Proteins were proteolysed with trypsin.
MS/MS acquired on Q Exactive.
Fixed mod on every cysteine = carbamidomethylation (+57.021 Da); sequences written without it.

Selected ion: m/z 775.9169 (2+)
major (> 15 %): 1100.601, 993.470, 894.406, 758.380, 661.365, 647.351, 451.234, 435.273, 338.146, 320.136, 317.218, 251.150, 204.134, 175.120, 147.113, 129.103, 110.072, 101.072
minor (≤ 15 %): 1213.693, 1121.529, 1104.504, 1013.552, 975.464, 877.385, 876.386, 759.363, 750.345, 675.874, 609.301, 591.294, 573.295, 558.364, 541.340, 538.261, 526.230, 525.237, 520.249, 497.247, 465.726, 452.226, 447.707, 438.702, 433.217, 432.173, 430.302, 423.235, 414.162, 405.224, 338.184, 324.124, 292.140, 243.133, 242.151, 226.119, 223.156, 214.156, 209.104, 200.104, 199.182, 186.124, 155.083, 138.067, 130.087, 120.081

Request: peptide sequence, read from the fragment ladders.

The precursor m/z of 775.9169 at charge 2+ translates to a neutral mass of 1549.819 Da.

y series | from C-terminus | start H2O + H+ (19.018):
y1 147.113: +128.095 = K
y2 204.134: +57.021 = G
y3 317.218: +113.084 = L/I
y4 430.302: +113.084 = L/I
y5 558.364: +128.062 = Q
y(n) 1100.601: +542.237 = a gap that this step does not resolve
y(n) 1213.693: +113.092 = L/I
Remainder from the last y ion to MH+: 337.13 = a gap that this step does not resolve

For the b series, read from the N-terminus and start from a proton (1.007):
b(n) 338.146: +337.139 = a gap that this step does not resolve
b(n) 451.234: +113.088 = L/I
b(n) 538.261: +87.027 = S
b(n) 609.301: +71.040 = A
b(n) 894.406: +285.105 = a gap that this step does not resolve
b(n) 993.470: +99.064 = V
b(n) 1121.529: +128.059 = Q

Together the steps give [337.139 Da]LSA[285.105 Da]VQLLGK, with each open stretch written as its mass. Leu and Ile weigh the same, so both are written L.

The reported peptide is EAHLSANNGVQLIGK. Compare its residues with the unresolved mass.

337.139 Da is EAH, whose residues add up to 337.139.
285.105 Da is NNG, whose residues add up to 285.107.
The peptide's calculated mass is 1549.821 Da.

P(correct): 0.99
Peak identities: y1 = 147.113, y2 = 204.134, y3 = 317.218, y4 = 430.302, y5 = 558.364, y11 = 1100.601, y12 = 1213.693, y13++ = 675.874, b3 = 338.146, b4 = 451.234, b5 = 538.261, b6 = 609.301, b9 = 894.406, b9++ = 447.707, b10 = 993.470, b10++ = 497.247, b11 = 1121.529, y1-H2O = 129.103, y1-NH3 = 130.087, y2-H2O = 186.124, y5-NH3 = 541.340, b3-H2O = 320.136, b4-H2O = 433.217, b5-H2O = 520.249, b6-H2O = 591.294, b9-H2O = 876.386, b9-NH3 = 877.385, b9-H2O++ = 438.702, b10-H2O = 975.464, b11-NH3 = 1104.504, a4 = 423.235, int(AH) = 209.104, int(QL-CO) = 214.156, int(HL-CO) = 223.156, int(QL) = 242.151, int(HL) = 251.150, int(HLS) = 338.184, immonium Q = 101.072, immonium H = 110.072